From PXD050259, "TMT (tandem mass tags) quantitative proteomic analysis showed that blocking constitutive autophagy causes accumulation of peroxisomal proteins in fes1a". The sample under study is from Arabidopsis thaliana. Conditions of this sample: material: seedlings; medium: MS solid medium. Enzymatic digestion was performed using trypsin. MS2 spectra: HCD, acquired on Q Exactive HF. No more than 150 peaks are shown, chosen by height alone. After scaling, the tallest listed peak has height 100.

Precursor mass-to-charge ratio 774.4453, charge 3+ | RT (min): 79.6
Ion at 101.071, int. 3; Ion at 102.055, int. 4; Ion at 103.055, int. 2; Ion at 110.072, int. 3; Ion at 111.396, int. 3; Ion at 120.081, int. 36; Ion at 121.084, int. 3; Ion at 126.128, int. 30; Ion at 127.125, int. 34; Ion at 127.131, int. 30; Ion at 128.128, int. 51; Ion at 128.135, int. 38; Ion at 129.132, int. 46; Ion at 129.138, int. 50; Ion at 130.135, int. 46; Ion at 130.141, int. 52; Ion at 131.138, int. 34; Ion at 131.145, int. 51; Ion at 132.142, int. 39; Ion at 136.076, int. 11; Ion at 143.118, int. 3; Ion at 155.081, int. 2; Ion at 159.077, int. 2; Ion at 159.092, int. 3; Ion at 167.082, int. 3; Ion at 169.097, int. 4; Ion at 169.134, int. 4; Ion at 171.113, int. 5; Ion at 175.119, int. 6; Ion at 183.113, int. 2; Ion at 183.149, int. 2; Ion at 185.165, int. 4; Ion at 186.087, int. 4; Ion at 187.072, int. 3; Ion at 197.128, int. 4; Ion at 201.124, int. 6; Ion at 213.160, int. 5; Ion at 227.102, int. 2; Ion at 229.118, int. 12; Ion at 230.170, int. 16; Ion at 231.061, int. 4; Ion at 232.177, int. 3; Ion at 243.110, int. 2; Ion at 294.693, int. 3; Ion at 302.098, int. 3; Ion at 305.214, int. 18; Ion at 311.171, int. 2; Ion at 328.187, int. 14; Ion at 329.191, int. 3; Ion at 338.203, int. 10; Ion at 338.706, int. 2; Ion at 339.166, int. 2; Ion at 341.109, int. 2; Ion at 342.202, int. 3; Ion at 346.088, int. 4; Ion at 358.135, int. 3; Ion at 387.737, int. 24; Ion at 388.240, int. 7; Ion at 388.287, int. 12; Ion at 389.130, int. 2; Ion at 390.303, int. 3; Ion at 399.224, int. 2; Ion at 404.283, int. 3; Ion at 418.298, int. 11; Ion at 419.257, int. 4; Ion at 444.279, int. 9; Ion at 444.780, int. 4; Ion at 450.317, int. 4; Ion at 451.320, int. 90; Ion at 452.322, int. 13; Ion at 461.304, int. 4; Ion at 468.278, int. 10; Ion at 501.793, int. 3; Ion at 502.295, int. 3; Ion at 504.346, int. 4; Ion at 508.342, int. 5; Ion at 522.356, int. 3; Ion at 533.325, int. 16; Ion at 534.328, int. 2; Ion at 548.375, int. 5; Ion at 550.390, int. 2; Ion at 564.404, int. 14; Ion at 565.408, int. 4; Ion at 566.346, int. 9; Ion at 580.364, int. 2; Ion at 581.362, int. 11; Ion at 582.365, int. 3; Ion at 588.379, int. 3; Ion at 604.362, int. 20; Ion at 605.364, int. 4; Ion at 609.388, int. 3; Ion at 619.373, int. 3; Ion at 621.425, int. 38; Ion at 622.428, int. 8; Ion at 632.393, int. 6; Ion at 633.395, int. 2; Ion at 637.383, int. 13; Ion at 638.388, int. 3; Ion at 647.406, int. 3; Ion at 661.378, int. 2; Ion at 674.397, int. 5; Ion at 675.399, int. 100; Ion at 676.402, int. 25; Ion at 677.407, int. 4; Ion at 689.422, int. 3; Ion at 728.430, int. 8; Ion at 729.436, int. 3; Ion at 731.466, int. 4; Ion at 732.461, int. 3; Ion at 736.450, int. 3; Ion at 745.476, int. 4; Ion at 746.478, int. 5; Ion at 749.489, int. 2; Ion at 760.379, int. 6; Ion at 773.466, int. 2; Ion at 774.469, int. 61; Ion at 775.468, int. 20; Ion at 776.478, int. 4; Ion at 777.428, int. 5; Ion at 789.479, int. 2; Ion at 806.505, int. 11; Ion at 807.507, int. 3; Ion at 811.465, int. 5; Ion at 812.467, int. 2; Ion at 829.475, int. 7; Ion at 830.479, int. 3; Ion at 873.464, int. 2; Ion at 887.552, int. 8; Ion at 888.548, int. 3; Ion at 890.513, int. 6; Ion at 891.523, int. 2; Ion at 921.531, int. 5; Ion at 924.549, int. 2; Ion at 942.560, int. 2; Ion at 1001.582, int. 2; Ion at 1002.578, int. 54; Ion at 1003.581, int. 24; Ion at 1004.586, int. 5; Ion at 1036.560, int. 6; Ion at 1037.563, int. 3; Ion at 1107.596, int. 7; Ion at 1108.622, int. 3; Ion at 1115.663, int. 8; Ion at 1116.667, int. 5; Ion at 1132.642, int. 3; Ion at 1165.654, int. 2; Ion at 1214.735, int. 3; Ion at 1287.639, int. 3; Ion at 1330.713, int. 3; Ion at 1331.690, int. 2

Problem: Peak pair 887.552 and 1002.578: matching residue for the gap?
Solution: It works out to 115.026, which fits aspartate (D) (residue mass 115.027).

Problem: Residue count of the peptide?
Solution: It contains 17 residues.

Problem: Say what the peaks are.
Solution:
451.320: y1
564.404: y2
621.425: y3
749.489: y4
806.505: y5
921.531: y6
1036.560: y7
1107.596: y8
418.298: b1
533.325: b2
604.362: b3
675.399: b4
887.552: b6
1002.578: b7
1115.663: b8
1214.735: b9
789.479: y5-NH3
390.303: a1
647.406: a4
143.118: internal AV-CO
159.077: internal DA-CO
171.113: internal AV
185.165: internal VL-CO
186.087: internal GQ
187.072: internal DA
201.124: internal LD-CO
213.160: internal VL
229.118: internal LD
231.061: internal DD
243.110: internal GQG
302.098: internal ADD
328.187: internal VLD
342.202: internal LDL
358.135: internal DGQG
399.224: internal AVLD
101.071: immonium Q
305.214: tag ion
126.128: tag reporter
127.125: tag reporter
127.131: tag reporter
128.128: tag reporter
128.135: tag reporter
129.132: tag reporter
129.138: tag reporter
130.135: tag reporter
130.141: tag reporter
131.138: tag reporter
131.145: tag reporter
132.142: tag reporter
329.191: internal VLD isotope
452.322: y1 isotope
534.328: b2 isotope
565.408: y2 isotope
605.364: b3 isotope
622.428: y3 isotope
676.402: b4 isotope
677.407: b4 2nd isotope
807.507: y5 isotope
888.548: b6 isotope
1003.581: b7 isotope
1004.586: b7 2nd isotope
1037.563: y7 isotope
1116.667: b8 isotope

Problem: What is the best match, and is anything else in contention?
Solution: [TMTpro]-LDAAVLDLVADDGQGIK[TMTpro]
Estimated probability: 0.99

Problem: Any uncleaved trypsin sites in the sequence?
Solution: None.